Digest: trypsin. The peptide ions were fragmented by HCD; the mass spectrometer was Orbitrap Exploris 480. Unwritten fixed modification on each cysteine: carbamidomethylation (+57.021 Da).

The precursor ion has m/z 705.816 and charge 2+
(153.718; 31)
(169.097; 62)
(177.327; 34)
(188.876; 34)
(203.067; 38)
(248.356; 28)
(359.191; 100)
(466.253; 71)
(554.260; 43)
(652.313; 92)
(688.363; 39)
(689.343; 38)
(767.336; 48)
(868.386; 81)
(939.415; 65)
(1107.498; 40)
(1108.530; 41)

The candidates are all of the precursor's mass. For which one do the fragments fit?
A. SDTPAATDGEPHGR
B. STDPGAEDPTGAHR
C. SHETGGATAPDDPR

Choice A (SDTPAATDGEPHGR).

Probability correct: 0.99
Marked peaks:
466.253 → y4
652.313 → y6
767.336 → y7
868.386 → y8
939.415 → y9
1107.498 → y11
554.260 → y11(2+)
203.067 → b2
169.097 → internal PA